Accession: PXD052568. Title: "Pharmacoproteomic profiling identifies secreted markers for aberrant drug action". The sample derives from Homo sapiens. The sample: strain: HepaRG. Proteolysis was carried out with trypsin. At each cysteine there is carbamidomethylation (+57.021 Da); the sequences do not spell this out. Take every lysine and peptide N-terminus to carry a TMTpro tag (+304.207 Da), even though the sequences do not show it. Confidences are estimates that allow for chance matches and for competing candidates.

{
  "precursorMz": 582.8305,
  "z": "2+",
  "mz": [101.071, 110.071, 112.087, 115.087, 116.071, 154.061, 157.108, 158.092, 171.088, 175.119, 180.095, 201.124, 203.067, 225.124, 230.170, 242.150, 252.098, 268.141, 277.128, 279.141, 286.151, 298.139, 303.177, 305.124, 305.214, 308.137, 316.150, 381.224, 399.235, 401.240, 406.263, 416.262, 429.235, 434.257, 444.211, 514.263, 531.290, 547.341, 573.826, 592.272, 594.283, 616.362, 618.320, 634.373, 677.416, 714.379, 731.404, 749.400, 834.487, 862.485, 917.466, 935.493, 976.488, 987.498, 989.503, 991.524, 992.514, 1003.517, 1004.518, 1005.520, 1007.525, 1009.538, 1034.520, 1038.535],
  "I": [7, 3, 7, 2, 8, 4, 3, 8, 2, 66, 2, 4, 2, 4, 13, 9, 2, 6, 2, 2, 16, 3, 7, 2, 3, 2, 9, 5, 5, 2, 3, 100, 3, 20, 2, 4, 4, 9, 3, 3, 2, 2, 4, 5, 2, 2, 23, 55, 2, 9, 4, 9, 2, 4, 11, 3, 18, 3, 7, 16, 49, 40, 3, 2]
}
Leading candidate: ELSDLQR
Assignment confidence: 85%
Other candidates: EISDIQR (confidence 15%)
Leucine and isoleucine cannot be told apart here.
Elemental formula: C43[13C]7H86N12[15N]2O17 | Calculated mass: 1163.6471 Da | Error: -0.6 ppm | Intensity explained: 63% | Precursor neutral mass: 1163.646 Da
Fragment matches (top candidate): imm Q (101.071), imm R-NH3 (112.087), y1-H2O+ (157.108), y1-NH3+ (158.092), y1+ (175.119), LS internal (201.124), SD internal (203.067), LQ internal (242.150), y2-NH3+ (286.151), LSD-H2O internal (298.139), y2+ (303.177), intact tag (305.214), LSD internal (316.150), y3-NH3+ (399.235), a1+ (406.263), y3+ (416.262), LSDL internal (429.235), b1+ (434.257), SDLQ internal (444.211), y4-NH3+ (514.263), y4+ (531.290), b2+ (547.341), prec-H2O++ (573.826), b3-H2O+ (616.362), y5+ (618.320), b3+ (634.373), y6-NH3+ (714.379), y6+ (731.404), b4+ (749.400), a5+ (834.487), b5+ (862.485)